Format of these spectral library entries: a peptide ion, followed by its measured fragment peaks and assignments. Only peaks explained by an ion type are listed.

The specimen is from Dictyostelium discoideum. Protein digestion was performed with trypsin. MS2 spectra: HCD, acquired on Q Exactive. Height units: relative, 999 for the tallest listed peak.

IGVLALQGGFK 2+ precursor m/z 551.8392
- 989.581|170 (y10)
- 833.492|349 (y8)
- 720.405|452 (y7)
- 649.374|239 (y6)
- 536.287|129 (y5)
- 519.260|91 (y5-17)
- 408.226|208 (y4)
- 351.204|31 (y3)
- 341.219|101 (int GVLA)
- 294.180|33 (y2)
- 270.182|332 (b3)
- 242.150|38 (int LQ)
- 185.130|35 (int LA)
- 171.113|297 (b2)
- 157.134|45 (int LA-28)
- 147.113|103 (y1)
- 129.103|87 (y1-18)
- 120.082|75 (F immonium)
- 101.072|36 (Q immonium)
- 86.097|999 (L/I immonium)
- 84.082|42 (K-17 immonium)
- 84.045|37 (Q-17 immonium)
How sure: confident, 99%

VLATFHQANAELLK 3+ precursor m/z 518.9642
- 886.508|254 (y8)
- 758.433|157 (y7)
- 671.855|238 (y12^2+)
- 512.283|439 (y9^2+)
- 260.198|354 (y2)
- 213.161|341 (b2)
- 187.145|111 (y3^2+)
- 185.165|999 (a2)
- 147.113|713 (y1)
- 130.087|489 (y1-17)
- 129.103|647 (y1-18)
- 120.081|861 (F immonium)
- 110.072|344 (H immonium)
How sure: confident, 99%

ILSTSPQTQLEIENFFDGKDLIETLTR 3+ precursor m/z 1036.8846
- 1910.994|156 (y16)
- 1797.903|239 (y15)
- 1668.874|188 (y14)
- 1554.814|136 (b14)
- 1441.741|155 (y25^2+)
- 1407.753|222 (y12)
- 1347.689|129 (y23^2+)
- 1304.674|999 (y22^2+ isotope)
- 1304.183|563 (y22^2+)
- 1260.682|257 (y11)
- 1191.621|214 (y20^2+)
- 1145.657|519 (y10)
- 1077.072|145 (y18^2+)
- 960.541|289 (y8)
- 956.497|146 (b9)
- 955.998|106 (y16^2+)
- 899.457|103 (y15^2+)
- 845.511|270 (y7)
- 732.426|112 (y6)
- 697.353|126 (int PQTQLE)
- 619.343|216 (y5)
- 490.302|194 (y4)
- 455.224|150 (int PQTQ)
- 371.193|148 (int QLE)
- 353.183|111 (int QLE-18)
- 327.167|136 (int PQT)
- 314.208|123 (b3)
- 296.199|111 (b3-18)
- 227.176|322 (b2)
- 226.119|212 (int PQ)
How sure: confident, 99%